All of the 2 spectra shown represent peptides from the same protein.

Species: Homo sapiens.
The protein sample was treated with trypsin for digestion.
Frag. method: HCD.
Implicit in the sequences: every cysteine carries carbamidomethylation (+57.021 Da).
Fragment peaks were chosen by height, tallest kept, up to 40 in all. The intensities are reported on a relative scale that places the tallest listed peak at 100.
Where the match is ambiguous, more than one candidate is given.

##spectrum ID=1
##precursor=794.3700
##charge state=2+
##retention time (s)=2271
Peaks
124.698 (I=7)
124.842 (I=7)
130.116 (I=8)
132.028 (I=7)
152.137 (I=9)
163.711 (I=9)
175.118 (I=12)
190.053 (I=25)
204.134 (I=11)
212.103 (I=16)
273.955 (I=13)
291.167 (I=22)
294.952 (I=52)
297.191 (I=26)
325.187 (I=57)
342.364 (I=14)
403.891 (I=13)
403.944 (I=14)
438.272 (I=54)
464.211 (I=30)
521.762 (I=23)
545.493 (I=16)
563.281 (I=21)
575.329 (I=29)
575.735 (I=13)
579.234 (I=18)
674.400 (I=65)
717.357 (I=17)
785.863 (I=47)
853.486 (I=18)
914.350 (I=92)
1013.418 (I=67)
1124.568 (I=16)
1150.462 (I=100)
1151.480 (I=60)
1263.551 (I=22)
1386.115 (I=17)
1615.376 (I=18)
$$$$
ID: PGGIIHVYGDDSSDR (0.99)
Assigned peaks: {"y10": 1150.462, "y8": 914.350, "y9": 1013.418, "b7": 674.400, "b4": 325.187, "b5": 438.272, "precursor-NH3(2+)": 785.863, "y4": 464.211, "b6": 575.329, "a4": 297.191, "y11": 1263.551, "y5": 579.234, "b3": 212.103, "y10(2+)": 575.735, "y1": 175.118}

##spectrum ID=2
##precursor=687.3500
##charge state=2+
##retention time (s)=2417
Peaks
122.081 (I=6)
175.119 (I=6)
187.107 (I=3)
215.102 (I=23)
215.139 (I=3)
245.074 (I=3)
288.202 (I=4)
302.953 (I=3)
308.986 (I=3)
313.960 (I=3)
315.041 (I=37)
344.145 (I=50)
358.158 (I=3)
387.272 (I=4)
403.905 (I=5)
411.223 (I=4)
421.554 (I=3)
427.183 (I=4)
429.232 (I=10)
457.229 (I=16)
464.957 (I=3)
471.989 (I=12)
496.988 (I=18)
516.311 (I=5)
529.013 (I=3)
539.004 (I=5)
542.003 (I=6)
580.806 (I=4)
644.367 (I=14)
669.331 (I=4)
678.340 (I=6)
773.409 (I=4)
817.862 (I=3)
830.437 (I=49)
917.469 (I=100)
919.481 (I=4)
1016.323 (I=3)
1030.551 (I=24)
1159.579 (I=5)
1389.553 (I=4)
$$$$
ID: VDQ[+0.9840]LSGEQEVLR (0.99)
Assigned peaks: {"y8": 917.469, "b3": 344.145, "y7": 830.437, "y9": 1030.551, "b2": 215.102, "b4": 457.229, "y5": 644.367, "a4": 429.232, "y1": 175.119, "precursor-H2O(2+)": 678.340, "y4": 516.311, "y10": 1159.579, "y3": 387.272, "y2": 288.202, "y6": 773.409, "a2": 187.107, "int. DQ[+0.9840]L": 358.158}

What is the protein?
C-Jun-amino-terminal kinase-interacting protein 3 (MAPK8IP3, Q9UPT6).

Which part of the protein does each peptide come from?
VDQLSGEQEVLR (448-459), PGGIIHVYGDDSSDR (1200-1214).

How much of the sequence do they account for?
2% of the sequence (27 out of 1336 residues).